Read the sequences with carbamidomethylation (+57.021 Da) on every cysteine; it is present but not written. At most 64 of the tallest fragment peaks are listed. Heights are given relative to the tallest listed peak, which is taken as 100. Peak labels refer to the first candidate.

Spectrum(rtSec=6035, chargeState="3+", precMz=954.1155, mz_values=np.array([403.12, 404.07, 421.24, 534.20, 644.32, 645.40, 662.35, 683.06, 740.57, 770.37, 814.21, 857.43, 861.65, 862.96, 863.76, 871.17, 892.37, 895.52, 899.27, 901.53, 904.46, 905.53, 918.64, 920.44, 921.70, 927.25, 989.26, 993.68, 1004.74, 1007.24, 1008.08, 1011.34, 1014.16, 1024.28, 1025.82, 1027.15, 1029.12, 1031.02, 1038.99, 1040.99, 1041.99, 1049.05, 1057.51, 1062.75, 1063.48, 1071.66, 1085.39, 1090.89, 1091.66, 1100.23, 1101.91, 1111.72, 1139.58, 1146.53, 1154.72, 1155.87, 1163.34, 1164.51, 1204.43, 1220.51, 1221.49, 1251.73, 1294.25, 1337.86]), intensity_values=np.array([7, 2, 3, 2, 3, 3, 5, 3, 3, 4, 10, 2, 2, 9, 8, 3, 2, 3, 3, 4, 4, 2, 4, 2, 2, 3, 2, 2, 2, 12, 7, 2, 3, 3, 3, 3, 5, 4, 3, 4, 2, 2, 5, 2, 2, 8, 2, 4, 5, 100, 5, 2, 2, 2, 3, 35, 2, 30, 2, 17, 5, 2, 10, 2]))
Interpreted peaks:
m/z 1057.51: y(8)+
m/z 1007.24: y(17)++
m/z 1071.66: y(18)++ +Q[Deamidated]
m/z 1100.23: y(19)++ +G
m/z 1164.51: y(20)++ +Q
m/z 1220.51: y(21)++ +L
m/z 1294.25: y(22)++ +F
m/z 1337.86: y(23)++ +S
m/z 421.24: b(3)+ +WSF
m/z 534.20: b(4)+ +L
m/z 662.35: b(5)+ +Q
m/z 644.32: b(5)-H2O+
m/z 814.21: y(13)++ or y(21)+++
Best candidate: WSFLQGQ[Deamidated]DSAIFDLGHLYEEYQGR (prob. 70%); else WSFLQGQDSAIFDLGHLYEEYQ[Deamidated]GR (prob. 5%)
Precursor neutral mass: 2859.325 Da

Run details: The biological material was derived from Homo sapiens. Sample details: strain: 38HK (HPV38 E6/E7-transformed keratinocytes); material: nuclear protein extract; extract: tandem affinity purification (IgG then calmodulin). The digest was prepared with trypsin. Spectra were recorded on LTQ Orbitrap Elite using CID fragmentation. Fragment masses are of low resolution, good to about 0.5 m/z.